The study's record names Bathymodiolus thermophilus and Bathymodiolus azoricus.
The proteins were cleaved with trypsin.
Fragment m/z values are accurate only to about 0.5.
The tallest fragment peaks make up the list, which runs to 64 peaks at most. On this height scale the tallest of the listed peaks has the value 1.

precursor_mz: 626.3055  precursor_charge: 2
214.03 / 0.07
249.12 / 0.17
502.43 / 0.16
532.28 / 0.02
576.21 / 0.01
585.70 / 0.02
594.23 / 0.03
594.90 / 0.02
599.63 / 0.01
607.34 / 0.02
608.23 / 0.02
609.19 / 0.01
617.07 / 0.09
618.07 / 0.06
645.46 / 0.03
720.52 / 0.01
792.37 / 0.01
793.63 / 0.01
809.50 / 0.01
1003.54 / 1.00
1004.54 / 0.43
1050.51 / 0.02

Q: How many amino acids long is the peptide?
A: The peptide has 10 residues.

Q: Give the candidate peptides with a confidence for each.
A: TM[+15.9949]PNFIEVER (confidence 99%)

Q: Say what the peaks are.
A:
y4 532.28
y5 645.46
y8 1003.54
y8²⁺ 502.43
b2 249.12
b5 607.34
precursor-H2O²⁺ 617.07
y8 M+1 1004.54

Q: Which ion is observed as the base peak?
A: mz=1003.54; ion=y8; description=the last 8 residues (PNFIEVER), charge 1+

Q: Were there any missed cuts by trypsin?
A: None.

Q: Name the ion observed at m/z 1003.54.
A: The peak at m/z 1003.54 belongs to y8, i.e. the last 8 residues (PNFIEVER), charge 1+.

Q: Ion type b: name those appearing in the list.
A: b2 and b5.